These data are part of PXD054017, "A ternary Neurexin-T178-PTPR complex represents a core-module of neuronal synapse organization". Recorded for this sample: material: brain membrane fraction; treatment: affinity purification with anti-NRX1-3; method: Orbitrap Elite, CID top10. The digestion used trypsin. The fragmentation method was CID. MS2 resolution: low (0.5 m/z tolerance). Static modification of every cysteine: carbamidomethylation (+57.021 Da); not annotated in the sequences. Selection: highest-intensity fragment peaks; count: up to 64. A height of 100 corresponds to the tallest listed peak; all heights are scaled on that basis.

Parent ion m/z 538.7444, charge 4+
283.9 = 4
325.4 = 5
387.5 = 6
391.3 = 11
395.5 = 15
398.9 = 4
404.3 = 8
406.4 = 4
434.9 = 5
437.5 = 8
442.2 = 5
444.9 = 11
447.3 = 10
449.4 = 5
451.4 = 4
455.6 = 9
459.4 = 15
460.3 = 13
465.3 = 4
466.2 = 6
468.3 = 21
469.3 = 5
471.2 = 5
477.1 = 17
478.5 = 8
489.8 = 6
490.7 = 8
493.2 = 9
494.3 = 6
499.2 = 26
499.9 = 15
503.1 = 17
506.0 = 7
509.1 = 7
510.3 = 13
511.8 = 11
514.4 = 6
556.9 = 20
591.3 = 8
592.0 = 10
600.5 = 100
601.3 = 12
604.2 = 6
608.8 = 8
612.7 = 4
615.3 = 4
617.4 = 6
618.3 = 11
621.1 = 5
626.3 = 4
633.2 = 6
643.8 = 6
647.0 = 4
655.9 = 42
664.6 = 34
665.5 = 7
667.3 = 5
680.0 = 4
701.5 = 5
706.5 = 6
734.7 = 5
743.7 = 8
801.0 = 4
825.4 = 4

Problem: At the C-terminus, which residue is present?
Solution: Arginine (R)

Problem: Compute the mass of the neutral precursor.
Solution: A neutral mass of 2150.948 Da follows from (m/z − 1.00728) × 4.

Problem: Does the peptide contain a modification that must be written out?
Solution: None.

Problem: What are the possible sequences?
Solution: GNKHDDGTQSDSENAGAHRR
Est. probability: 99%
Could also be: nothing close

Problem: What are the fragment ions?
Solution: 391.3 y7^2, 468.3 y3, 469.3 y3 M+1, 477.1 y13^3 or b9^2, 511.8 b10-18^2, 556.9 y10^2, 600.5 y11^2, 664.6 y12^2, 743.7 y14^2 or b14^2, 801.0 y15^2, 825.4 b8

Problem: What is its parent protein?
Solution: Centrosomal protein of 170 kDa (Cep170, Q6A065, Mus musculus), residues 369 to 388.